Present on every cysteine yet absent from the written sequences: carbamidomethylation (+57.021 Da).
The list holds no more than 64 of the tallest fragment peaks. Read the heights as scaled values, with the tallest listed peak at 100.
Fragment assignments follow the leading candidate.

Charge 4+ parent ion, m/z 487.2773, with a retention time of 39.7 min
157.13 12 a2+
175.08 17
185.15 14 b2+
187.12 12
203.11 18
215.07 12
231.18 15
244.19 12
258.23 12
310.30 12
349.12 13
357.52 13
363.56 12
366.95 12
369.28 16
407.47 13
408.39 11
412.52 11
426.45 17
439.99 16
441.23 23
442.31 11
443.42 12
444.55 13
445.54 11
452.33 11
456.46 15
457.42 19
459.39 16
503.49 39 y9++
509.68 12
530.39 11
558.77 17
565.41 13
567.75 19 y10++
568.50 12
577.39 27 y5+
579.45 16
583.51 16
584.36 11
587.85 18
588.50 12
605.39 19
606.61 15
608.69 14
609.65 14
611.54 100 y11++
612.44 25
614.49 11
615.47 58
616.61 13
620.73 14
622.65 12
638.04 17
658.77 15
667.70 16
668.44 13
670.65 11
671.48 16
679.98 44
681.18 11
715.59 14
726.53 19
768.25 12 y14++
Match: SPVKVTLSEGPHHVALFK (very high, 99%)
PTMs: none
Molecular formula: C90H144N24O24
Calculated mass: 1945.0785 Da
Mass error: +0.8 ppm
Intensity explained: 20%
Bond coverage: 6 of 17
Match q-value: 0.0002
Order not fixed by the main ion series: S1-P2, V3-K4, V5-L7, G10-H13, V14-K18

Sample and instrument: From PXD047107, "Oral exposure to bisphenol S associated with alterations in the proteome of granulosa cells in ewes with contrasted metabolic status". Material from Ovis aries was analysed. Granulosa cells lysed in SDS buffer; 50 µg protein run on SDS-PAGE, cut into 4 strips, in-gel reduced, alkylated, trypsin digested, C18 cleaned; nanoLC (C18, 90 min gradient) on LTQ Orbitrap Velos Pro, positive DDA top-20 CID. Sample conditions: strain: Ile-de-France; material: granulosa cells from preovulatory follicles; fraction: gel band 1. The digest was prepared with trypsin. Recorded on LTQ Orbitrap Velos. Fragment tolerance: 0.5 m/z.